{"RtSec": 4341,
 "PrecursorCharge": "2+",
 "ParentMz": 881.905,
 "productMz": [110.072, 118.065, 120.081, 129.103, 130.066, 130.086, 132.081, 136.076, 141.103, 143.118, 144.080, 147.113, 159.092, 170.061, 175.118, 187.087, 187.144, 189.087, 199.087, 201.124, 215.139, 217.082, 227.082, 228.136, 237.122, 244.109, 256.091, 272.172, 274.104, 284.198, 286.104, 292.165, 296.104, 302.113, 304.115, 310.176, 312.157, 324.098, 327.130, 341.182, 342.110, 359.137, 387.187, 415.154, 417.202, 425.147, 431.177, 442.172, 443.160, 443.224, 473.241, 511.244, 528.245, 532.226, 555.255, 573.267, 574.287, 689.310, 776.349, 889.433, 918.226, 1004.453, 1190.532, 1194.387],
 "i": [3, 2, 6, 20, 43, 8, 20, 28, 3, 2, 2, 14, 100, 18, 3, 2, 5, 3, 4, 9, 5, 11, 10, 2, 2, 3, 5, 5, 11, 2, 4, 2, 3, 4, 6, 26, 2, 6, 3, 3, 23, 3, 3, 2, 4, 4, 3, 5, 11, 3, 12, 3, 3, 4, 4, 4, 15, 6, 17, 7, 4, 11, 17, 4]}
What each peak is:
| m/z | ion |
|---|---|
| 159.092 | immonium W |
| 136.076 | immonium Y |
| 310.176 | y2 |
| 129.103 | y1-H2O |
| 776.349 | y6 |
| 1190.532 | y9 |
| 574.287 | y4 |
| 147.113 | y1 |
| 473.241 | y3 |
| 217.082 | DT internal |
| 1004.453 | y8 |
| 274.104 | GDT internal |
| 201.124 | LS internal |
| 130.086 | y1-NH3 |
| 889.433 | y7 |
| 689.310 | y5 |
| 304.115 | SDT internal |
| 215.139 | TL internal |
| 256.091 | GDT-H2O internal |
| 442.172 | b4-H2O |
| 187.144 | TL-CO internal |
| 573.267 | b5 |
| 302.113 | WD internal |
| 555.255 | b5-H2O |
| 286.104 | SDT-H2O internal |
| 359.137 | b3 |
| 431.177 | DLSD internal |
| 244.109 | b2 |
| 387.187 | GDTL internal |
| 189.087 | DT-CO internal |
| 292.165 | y2-H2O |
Interpretation: WGDTLWDLSDTYYK
Estimated probability: 99%
Calculated mass: 1761.7886 Da | Intensity explained: 64% | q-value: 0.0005 | Residues the ladder does not order: W1-G2, T4-L5

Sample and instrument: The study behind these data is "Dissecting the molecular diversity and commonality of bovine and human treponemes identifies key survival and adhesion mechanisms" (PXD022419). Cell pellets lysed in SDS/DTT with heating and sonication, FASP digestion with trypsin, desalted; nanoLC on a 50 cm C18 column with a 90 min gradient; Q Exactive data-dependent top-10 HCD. Sample conditions: material: cell pellet. The sample was digested using trypsin. Instrument | Q Exactive.